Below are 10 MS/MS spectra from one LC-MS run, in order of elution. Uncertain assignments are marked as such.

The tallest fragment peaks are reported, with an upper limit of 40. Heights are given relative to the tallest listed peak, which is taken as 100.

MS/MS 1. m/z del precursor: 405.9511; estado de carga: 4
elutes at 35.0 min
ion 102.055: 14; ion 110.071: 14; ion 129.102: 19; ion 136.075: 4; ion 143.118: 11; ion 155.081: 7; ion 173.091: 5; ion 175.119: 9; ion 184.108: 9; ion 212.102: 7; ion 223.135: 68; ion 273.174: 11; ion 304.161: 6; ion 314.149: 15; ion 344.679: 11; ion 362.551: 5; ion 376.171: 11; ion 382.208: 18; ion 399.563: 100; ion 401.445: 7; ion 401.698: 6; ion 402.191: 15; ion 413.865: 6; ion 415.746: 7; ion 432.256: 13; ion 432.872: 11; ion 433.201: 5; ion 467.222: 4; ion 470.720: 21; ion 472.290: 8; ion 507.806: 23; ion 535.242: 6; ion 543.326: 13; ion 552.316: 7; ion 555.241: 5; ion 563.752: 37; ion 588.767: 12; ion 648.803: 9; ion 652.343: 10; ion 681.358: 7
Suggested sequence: QT[Dehydrated]LGLGEHDQDNRR
Chance of being right: 85%
Alternative assignments: nothing close
Mods: dehydration on T2
Stretches of unproven order: Q1-T2, Q10-D11, N12-R13
Peak labels:
102.06 imm. E
110.07 imm. H
175.12 y1+
184.11 a2+
212.10 b2+
223.14 y3++
314.15 y7+++
344.68 y5++
376.17 y9+++
382.21 b4+
401.45 parent-H2O++++
401.70 parent-NH3++++
402.19 y6++
413.87 y10+++
432.87 y11+++
467.22 b9++
470.72 y7++
535.24 y8++
552.32 b6+
555.24 y9-NH3++
563.75 y9++
588.77 b11++
648.80 y11++
681.36 b7+

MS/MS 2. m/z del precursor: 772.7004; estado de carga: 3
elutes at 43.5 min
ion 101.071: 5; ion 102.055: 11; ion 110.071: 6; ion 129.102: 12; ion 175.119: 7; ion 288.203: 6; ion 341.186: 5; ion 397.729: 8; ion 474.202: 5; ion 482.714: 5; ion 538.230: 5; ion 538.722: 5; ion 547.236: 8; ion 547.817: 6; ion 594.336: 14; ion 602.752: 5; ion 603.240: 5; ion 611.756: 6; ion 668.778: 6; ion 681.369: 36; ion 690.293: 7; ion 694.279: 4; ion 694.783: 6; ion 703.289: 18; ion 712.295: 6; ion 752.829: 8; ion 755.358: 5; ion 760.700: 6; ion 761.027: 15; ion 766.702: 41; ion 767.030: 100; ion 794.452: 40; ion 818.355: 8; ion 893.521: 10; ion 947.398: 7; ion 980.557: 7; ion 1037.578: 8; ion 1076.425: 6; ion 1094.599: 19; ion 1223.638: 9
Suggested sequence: no peptide assigned

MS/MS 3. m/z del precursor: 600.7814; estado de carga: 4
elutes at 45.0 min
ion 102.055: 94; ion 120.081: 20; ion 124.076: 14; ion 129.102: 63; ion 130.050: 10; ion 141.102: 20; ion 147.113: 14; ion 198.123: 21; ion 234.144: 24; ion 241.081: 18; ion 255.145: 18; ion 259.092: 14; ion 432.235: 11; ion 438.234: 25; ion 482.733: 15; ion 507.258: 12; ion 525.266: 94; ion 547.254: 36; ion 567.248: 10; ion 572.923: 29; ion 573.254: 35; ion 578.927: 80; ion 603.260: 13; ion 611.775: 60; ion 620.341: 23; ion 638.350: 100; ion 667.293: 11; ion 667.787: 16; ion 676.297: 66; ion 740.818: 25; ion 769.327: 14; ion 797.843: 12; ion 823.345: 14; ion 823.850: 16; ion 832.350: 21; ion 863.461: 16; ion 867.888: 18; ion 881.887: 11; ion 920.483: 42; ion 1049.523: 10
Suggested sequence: KQGQHQQEEEEEGGS[Dehydrated]VLSGFSK
Chance of being right: 90%
Alternative assignments: nothing close
Mods: dehydration on S15
Stretches of unproven order: K1-E8, G19-F20
Peak labels:
102.06 imm. E
120.08 b2-H2O++
129.10 y1-H2O+
147.11 y1+
234.14 y2+
241.08 int(EE-H2O)
259.09 int(EE)
432.24 y9++
438.23 y4+
482.73 b8++
507.26 y5-H2O+
525.27 y5+
547.25 b9++
603.26 b10-NH3++
611.78 b10++
620.34 y6-H2O+
638.35 y6+
667.29 b11-H2O++
667.79 b11-NH3++
676.30 b11++
740.82 b12++
769.33 b13++
797.84 b14++
823.35 b15-H2O++
823.85 b15-H2O++ 13C
832.35 b15++
863.46 y9+
881.89 b16++
920.48 y10+
1049.52 y11+

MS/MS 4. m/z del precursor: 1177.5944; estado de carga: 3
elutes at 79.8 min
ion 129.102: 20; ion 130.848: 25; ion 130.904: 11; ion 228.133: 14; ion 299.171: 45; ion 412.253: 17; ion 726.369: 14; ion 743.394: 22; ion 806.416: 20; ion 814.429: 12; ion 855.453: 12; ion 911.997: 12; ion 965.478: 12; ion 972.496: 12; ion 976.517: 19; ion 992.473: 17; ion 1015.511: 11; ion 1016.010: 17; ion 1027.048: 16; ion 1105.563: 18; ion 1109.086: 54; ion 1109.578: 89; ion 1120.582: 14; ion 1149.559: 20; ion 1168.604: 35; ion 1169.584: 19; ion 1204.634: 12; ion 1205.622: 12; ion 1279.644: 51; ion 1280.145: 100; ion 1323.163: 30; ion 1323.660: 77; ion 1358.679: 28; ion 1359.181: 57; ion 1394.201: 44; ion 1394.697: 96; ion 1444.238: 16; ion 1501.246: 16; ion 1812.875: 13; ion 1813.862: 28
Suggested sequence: LLSSENVAASPEDPQTGVSSKDIVIADNPYVSAR isolated at M+1
Chance of being right: 85%
Alternative assignments: nothing close
Mods: none
Stretches of unproven order: L1-V7, P11-D13, P14-I23, A26-D27, N28-R34
Peak labels:
726.37 b7-NH3+
743.39 b7+
806.42 y7+
814.43 b8+
972.50 b10+
992.47 y9+
1105.56 y10+
1109.09 y21++
1204.63 y11+
1279.64 y24++
1280.15 y24++ 13C
1323.16 y25++
1323.66 y25++ 13C
1358.68 y26++
1359.18 y26++ 13C
1394.20 y27++
1394.70 y27++ 13C

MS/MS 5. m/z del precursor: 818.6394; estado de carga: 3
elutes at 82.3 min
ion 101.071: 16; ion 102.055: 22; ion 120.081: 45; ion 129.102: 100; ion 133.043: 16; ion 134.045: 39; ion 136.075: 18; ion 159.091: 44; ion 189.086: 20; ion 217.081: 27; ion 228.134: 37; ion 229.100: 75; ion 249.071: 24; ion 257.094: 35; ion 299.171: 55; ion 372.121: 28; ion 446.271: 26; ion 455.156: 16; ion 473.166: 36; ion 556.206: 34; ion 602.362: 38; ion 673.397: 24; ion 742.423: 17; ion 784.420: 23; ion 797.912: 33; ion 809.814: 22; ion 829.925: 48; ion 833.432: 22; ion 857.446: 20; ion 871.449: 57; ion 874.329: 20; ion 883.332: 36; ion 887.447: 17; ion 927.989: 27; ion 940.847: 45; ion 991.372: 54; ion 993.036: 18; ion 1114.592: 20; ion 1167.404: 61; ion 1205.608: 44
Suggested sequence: C[Pyro-carbamidomethyl]LDTTDFC[Carbamidomethyl]YKPC[Carbamidomethyl]KSSDEDDD
Chance of being right: 40%
Alternative assignments: nothing close
Peak labels:
102.06 imm. E
120.08 imm. F
133.04 imm. C(cam)
134.05 y1+
136.08 imm. Y
189.09 int(DT-CO)
217.08 int(DT)
229.10 a2+
249.07 y2+
257.09 b2+
372.12 b3+
455.16 b4-H2O+
473.17 b4+
556.21 b5-H2O+
874.33 y14-H2O++
883.33 y14++
940.85 y15++
991.37 y16++
1167.40 y10+

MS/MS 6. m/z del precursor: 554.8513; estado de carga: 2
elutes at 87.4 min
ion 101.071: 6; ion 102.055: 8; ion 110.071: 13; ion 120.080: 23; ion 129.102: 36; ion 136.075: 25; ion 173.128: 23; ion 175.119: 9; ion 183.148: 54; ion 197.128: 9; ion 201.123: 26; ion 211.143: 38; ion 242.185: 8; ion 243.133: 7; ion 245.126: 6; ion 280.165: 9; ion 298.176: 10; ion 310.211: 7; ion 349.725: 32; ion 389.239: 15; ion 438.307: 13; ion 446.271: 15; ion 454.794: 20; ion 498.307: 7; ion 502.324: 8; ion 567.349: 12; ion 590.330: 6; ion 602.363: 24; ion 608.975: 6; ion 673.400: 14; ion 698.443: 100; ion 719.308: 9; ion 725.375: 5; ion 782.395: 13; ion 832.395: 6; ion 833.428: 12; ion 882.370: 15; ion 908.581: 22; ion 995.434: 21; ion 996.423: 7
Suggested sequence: ISPLPVLKEI
Chance of being right: 50%
Alternative assignments: ISPIPVLKEI (prob. 50%)
The I/L forms fit the peaks equally well.
Peak labels (first sequence):
102.06 imm. E
173.13 a2+
201.12 b2+
243.13 y2-H2O+
280.17 b3-H2O+
298.18 b3+
310.21 int(LPV)
349.73 y6++
389.24 y3+
438.31 int(PVLK)
454.79 y8++
498.31 y9++
502.32 y4+
567.35 int(PVLKE)
698.44 y6+
908.58 y8+

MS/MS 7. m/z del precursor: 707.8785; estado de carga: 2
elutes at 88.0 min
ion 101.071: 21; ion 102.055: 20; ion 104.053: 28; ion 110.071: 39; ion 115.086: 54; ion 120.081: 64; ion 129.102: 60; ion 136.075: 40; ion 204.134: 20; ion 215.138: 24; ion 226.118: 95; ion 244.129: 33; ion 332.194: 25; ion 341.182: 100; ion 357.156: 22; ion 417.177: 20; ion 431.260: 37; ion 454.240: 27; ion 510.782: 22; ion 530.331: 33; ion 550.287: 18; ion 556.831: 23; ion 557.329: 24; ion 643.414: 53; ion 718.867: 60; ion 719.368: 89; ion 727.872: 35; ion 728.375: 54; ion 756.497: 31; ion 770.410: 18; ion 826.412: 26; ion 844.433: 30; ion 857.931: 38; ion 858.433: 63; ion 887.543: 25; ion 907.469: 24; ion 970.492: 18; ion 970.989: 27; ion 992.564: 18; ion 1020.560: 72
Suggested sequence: PGRITAVM[Oxidation]GPSGAGK
Chance of being right: 25%
Alternative assignments: NNNPFKFLVPPQ (prob. 5%)
Different peptides fit this precursor.
Peak labels (first sequence):
104.05 imm. M
129.10 y1-H2O+
204.13 y2+
332.19 y4+

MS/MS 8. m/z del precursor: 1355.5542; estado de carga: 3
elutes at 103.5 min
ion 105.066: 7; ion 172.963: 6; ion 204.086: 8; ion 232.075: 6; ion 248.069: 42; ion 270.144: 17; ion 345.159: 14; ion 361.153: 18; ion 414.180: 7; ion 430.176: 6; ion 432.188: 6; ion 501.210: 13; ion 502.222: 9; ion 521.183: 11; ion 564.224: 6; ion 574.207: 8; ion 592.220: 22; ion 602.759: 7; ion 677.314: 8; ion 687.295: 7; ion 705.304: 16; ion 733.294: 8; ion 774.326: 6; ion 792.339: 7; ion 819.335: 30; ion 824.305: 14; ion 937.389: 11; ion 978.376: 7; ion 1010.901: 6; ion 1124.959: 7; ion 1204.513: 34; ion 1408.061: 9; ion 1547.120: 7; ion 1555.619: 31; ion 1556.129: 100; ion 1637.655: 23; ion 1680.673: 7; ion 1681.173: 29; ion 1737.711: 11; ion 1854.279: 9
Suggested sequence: SC[Carbamidomethyl]IC[Carbamidomethyl]ALSYPAQC[Carbamidomethyl]FC[Carbamidomethyl]VDITDFC[Carbamidomethyl]YEPC[Carbamidomethyl]KPSEDDKE
Chance of being right: 90%
Alternative assignments: nothing close
Mods: carbamidomethylation on C2, carbamidomethylation on C4, carbamidomethylation on C12, carbamidomethylation on C14, carbamidomethylation on C21 and carbamidomethylation on C25
Stretches of unproven order: S1-C2, P9-E23, P24-K26, P27-E33
Peak labels:
232.08 int(C[Carbamidomethyl]A)
248.07 b2+
345.16 int(IC[Carbamidomethyl]A)
361.15 b3+
432.19 int(C[Carbamidomethyl]ALS)
521.18 b4+
564.22 a5+
574.21 b5-H2O+
592.22 b5+
602.76 y10++
677.31 a6+
687.30 b6-H2O+
705.30 b6+
774.33 b7-H2O+
792.34 b7+
819.34 y7+
937.39 b8-H2O+
1204.51 y10+
1547.12 y25-NH3++
1555.62 y25++
1556.13 y25++ 13C
1680.67 y27++

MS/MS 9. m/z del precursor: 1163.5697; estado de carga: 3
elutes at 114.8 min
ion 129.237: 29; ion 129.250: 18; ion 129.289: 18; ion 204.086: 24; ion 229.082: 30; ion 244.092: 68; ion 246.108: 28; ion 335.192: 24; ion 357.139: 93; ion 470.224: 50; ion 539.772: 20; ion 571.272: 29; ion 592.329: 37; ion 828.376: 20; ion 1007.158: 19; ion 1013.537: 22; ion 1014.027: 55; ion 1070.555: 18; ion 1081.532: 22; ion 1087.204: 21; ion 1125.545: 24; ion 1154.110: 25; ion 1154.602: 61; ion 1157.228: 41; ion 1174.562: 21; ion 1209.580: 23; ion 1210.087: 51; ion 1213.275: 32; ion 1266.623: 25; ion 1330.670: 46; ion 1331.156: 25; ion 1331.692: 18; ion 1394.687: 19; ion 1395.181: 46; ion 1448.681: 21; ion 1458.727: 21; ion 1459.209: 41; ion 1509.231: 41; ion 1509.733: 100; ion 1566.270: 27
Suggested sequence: not identified

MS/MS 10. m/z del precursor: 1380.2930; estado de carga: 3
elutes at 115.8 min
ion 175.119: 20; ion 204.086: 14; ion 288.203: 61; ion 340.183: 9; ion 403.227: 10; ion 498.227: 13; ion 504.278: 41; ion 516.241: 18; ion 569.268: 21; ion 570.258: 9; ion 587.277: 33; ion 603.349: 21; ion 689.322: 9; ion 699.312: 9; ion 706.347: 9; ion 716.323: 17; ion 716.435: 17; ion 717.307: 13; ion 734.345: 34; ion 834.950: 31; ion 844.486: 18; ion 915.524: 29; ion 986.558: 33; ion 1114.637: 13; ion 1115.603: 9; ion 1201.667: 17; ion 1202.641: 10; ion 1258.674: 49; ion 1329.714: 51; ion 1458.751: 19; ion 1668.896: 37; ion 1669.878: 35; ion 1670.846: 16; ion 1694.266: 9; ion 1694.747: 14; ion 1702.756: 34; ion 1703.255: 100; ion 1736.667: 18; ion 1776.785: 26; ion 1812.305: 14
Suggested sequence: AATSGQAFPQ[Deamidated]C[Carbamidomethyl]VFDHWDMMSSDPLEAGSQAAQLVTDIR
Chance of being right: 70%
Alternative assignments: nothing close
Peak labels:
175.12 y1+
288.20 y2+
340.18 int(PLE)
403.23 y3+
498.23 b6-H2O+
504.28 y4+
516.24 b6+
569.27 b7-H2O+
570.26 b7-NH3+
587.28 b7+
603.35 y5+
706.35 a8+
716.32 b8-H2O+
716.44 y6+
717.31 b8-NH3+
734.35 b8+
834.95 y16++
844.49 y7+
915.52 y8+
986.56 y9+
1114.64 y10+
1201.67 y11+
1258.67 y12+
1329.71 y13+
1458.75 y14+
1668.90 y16+
1694.27 y30-H2O++
1694.75 y30-NH3++
1703.26 y30++
1776.79 y31++
1812.31 y32++

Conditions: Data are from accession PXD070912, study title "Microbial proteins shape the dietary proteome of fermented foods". Metaproteomic survey of 17 fermented foods, each analysed in triplicate, to measure how much microbial protein contributes to the food proteome. This subset holds three tempeh runs. Conditions of this sample: material: tempeh; extract: SDS lysate, S-Trap tryptic peptides. Peptides were produced with trypsin as the protease. Mass spectrometer Orbitrap Exploris 480, fragmentation HCD.